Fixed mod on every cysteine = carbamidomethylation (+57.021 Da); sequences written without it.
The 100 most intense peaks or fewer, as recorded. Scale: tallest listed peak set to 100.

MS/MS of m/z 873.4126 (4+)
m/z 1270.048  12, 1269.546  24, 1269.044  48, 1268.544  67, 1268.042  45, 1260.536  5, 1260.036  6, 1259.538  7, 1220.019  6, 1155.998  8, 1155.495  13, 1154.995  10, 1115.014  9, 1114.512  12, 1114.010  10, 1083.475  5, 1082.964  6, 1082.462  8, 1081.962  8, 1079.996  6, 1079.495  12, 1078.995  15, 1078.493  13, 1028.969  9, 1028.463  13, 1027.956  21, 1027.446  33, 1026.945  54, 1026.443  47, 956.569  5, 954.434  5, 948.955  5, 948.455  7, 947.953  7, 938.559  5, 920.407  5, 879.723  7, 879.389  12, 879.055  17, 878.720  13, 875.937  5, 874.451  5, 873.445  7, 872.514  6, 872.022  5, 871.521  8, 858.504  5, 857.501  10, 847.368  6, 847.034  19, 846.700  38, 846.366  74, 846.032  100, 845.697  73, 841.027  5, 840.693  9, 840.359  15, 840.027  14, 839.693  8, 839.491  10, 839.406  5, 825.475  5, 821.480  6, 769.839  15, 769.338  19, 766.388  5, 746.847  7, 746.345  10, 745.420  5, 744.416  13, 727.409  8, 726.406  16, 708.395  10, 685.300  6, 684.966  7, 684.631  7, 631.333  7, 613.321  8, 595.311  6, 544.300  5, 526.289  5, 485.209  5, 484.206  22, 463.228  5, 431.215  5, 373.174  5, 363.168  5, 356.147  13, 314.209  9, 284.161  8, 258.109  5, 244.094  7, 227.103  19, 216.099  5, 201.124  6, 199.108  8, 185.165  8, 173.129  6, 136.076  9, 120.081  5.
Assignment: LSTLESILVPEEQPDLYGHGNDEDTQYYHK 99%
Monoisotopic mass: 3489.6212 Da
Error: +0.0 ppm
Matched intensity: 73%
Bonds covered: 11 of 29
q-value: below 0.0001
Precursor neutral mass: 3489.621 Da
Order not fixed by the main ion series: L1-S2, T3-E5, P10-E11, E12-Q13, P14-D15, L16-E23, T25-K30
Fragment ions:
* 136.076 = immonium Y
* 173.129 = a2+
* 199.108 = int PE-CO
* 201.124 = b2+
* 227.103 = int PE
* 258.109 = int EQ
* 284.161 = b3-H2O+
* 314.209 = int SIL
* 356.147 = int PEE
* 431.215 = int STLE
* 484.206 = int PEEQ
* 485.209 = int PEEQ 13C
* 526.289 = b5-H2O+
* 544.300 = b5+
* 613.321 = b6-H2O+
* 631.333 = b6+
* 684.631 = y17+++
* 684.966 = y17+++ 13C
* 685.300 = y17+++ 13C2
* 726.406 = b7-H2O+
* 727.409 = b7-H2O+ 13C
* 744.416 = b7+
* 745.420 = b7+ 13C
* 839.406 = y6+
* 839.491 = b8-H2O+
* 845.697 = y21+++
* 846.032 = y21+++ 13C
* 846.366 = y21+++ 13C2
* 846.700 = y21+++ 13C3
* 857.501 = b8+
* 858.504 = b8+ 13C
* 878.720 = y22+++
* 879.055 = y22+++ 13C
* 879.389 = y22+++ 13C2
* 879.723 = y22+++ 13C3
* 920.407 = y15++
* 938.559 = b9-H2O+
* 954.434 = y7+
* 956.569 = b9+
* 1026.443 = y17++
* 1026.945 = y17++ 13C
* 1027.446 = y17++ 13C2
* 1027.956 = y17++ 13C3
* 1081.962 = y18-NH3++
* 1082.462 = y18-NH3++ 13C
* 1082.964 = y18-NH3++ 13C2
* 1083.475 = y18-NH3++ 13C3
* 1154.995 = y19++
* 1155.495 = y19++ 13C
* 1155.998 = y19++ 13C2
* 1259.538 = y21-NH3++
* 1260.036 = y21-NH3++ 13C
* 1260.536 = y21-NH3++ 13C2
* 1268.042 = y21++
* 1268.544 = y21++ 13C
* 1269.044 = y21++ 13C2
* 1269.546 = y21++ 13C3

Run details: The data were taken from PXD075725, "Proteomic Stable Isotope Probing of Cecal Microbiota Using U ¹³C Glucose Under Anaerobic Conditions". Digestion was done with trypsin. Acquisition: HCD on Orbitrap Fusion Lumos.